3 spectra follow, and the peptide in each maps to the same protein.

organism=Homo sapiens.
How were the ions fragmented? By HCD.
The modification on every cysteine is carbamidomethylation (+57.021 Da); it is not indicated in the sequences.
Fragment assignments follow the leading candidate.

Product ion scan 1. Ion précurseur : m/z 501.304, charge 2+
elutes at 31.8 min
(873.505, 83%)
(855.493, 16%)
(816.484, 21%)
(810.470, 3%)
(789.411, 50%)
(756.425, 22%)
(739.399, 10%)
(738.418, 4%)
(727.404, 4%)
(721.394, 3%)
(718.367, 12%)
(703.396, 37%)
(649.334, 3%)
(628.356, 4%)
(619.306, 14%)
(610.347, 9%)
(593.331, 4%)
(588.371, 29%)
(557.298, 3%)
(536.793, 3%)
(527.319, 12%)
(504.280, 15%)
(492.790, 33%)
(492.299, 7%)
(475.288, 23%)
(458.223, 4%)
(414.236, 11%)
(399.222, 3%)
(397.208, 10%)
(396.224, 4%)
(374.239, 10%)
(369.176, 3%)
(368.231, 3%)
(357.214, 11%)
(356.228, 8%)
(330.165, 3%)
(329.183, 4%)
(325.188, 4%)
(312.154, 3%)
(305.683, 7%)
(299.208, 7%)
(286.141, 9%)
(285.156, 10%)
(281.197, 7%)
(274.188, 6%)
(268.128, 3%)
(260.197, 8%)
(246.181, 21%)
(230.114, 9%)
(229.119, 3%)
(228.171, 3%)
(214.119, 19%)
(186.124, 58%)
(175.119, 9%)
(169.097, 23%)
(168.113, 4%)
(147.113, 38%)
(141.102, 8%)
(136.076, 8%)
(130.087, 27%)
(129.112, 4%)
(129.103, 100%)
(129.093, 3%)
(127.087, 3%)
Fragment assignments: 129.103 y1-H2O | 130.087 y1-NH3 | 147.113 y1 | 168.113 b2-H2O | 169.097 b2-NH3 | 186.124 b2 | 228.171 y2-H2O | 229.119 int. ID | 230.114 int. TQ | 246.181 y2 | 281.197 b3-H2O | 286.141 int. GID | 299.208 b3 | 305.683 b6-H2O^2 | 312.154 int. DLT-H2O | 329.183 int. TQV | 330.165 int. DLT | 356.228 y3-H2O | 357.214 y3-NH3 | 374.239 y3 | 396.224 b4-H2O | 397.208 b4-NH3 | 399.222 int. GIDL | 414.236 b4 | 458.223 int. DLTQ | 475.288 y4 | 492.299 precursor-H2O^2 | 492.790 precursor-NH3^2 | 527.319 b5 | 588.371 y5 | 703.396 y6 | 738.418 b7-H2O | 739.399 b7-NH3 | 756.425 b7 | 816.484 y7 | 855.493 b8 | 873.505 y8
Top hit: KGIDLTQVK, 99%

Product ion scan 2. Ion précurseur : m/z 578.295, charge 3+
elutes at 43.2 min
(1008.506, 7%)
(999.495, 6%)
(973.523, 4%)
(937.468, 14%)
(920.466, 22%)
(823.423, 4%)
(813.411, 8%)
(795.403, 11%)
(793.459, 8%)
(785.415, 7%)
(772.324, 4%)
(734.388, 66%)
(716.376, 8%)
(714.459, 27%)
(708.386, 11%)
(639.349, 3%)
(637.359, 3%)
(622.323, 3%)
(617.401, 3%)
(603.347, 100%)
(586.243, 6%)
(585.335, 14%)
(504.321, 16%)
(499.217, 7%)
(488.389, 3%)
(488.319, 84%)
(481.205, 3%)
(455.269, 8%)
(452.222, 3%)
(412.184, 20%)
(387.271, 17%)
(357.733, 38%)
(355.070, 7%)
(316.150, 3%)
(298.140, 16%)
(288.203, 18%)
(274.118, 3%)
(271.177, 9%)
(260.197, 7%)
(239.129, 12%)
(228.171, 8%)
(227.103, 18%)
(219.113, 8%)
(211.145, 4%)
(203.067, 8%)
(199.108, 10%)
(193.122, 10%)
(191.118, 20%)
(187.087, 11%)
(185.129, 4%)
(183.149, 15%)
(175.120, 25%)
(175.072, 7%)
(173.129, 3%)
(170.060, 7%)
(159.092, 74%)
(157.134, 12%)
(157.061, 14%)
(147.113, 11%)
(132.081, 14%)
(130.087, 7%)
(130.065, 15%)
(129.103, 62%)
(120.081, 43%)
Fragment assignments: 157.061 int. SS-H2O | 159.092 imm W | 175.072 int. SS | 175.120 y1 | 199.108 int. PE-CO | 211.145 b2-NH3 | 227.103 int. PE | 228.171 b2 | 271.177 y2-NH3 | 274.118 int. SW | 288.203 y2 | 298.140 int. PEA | 316.150 int. DTV | 387.271 y3 | 412.184 int. PEAN | 452.222 y7-NH3^2 | 488.319 y4 | 499.217 int. PEANS | 585.335 y5-H2O | 603.347 y5 | 622.323 b6-NH3 | 639.349 b6 | 716.376 y6-H2O | 734.388 y6 | 785.415 a8 | 795.403 b8-H2O | 813.411 b8 | 920.466 y7 | 999.495 b9
Top hit: KVPEANSSWMDTVIR, 99%

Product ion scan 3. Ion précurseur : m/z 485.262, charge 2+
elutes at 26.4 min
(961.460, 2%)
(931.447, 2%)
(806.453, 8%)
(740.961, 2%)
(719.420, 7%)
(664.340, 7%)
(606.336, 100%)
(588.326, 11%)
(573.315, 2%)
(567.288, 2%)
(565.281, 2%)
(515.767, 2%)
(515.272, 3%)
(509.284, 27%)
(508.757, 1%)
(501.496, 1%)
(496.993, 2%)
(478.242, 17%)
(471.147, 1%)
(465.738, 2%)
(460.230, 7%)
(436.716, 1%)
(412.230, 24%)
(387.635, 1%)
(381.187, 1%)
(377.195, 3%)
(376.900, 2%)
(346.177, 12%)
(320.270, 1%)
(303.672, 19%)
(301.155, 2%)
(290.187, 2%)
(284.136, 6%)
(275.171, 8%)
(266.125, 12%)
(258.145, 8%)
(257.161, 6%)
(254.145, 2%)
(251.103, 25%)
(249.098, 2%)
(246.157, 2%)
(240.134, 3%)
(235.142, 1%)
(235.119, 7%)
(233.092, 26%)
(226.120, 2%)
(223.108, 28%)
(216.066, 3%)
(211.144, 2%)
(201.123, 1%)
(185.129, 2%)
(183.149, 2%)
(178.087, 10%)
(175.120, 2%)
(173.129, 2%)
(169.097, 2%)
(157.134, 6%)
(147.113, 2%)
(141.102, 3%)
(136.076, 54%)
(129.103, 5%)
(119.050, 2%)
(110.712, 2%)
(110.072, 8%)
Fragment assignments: 110.072 imm H | 129.103 y1-H2O | 136.076 imm Y | 147.113 y1 | 173.129 int. SL-CO | 183.149 int. LP-CO | 201.123 int. SL | 211.144 int. LP | 223.108 a2 | 233.092 b2-H2O | 235.119 int. PH | 251.103 b2 | 257.161 y2-H2O | 258.145 y2-NH3 | 266.125 int. HQ | 275.171 y2 | 303.672 y5^2 | 346.177 b3-H2O | 412.230 y3 | 460.230 int. PPHQ | 509.284 y4 | 606.336 y5 | 719.420 y6 | 806.453 y7
Top hit: YSLPPHQK, 99%

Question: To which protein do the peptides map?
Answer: Dihydrolipoyllysine-residue acetyltransferase component of pyruvate dehydrogenase complex, mitochondrial (DLAT, P10515).

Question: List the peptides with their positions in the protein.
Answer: YSLPPHQK (86-93), KGIDLTQVK (368-376), KVPEANSSWMDTVIR (490-504).

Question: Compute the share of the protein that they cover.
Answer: The covered part amounts to 32 of 647 residues (5%).